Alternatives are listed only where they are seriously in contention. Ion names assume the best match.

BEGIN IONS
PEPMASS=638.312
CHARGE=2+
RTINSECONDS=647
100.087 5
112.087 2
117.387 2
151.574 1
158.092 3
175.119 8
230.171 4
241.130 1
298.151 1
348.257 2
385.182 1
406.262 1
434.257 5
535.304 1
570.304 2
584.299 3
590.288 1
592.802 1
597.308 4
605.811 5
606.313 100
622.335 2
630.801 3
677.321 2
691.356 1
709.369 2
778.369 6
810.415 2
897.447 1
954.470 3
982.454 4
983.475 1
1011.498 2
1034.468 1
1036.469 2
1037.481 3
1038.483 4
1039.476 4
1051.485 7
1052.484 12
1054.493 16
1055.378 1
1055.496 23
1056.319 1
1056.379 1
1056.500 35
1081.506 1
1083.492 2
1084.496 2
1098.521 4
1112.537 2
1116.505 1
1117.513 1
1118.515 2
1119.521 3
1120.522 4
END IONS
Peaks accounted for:
ion	m/z
y1	175.119
b1	434.257
b2	535.304
b3	622.335
b4	709.369
b5	810.415
b6	897.447
b7	954.470
y1-17	158.092
y6-64	590.288
y7-64	677.321
y8-64	778.369
b4-18	691.356
b8-18	1083.492
a1	406.262
prec-64^2	606.313
imm R-17	112.087
b8-18 M+1	1084.496
Best candidate: [TMTpro]-ETSSTSGM[Oxidation]R
Match confidence: probable, 90%
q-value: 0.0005; Stretches of unproven order: none

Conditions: The sample was prepared from Arabidopsis thaliana. Sample conditions: material: seedlings; medium: MS solid medium. Proteins were digested with trypsin. Fragmentation was carried out by HCD, with Q Exactive HF as the instrument.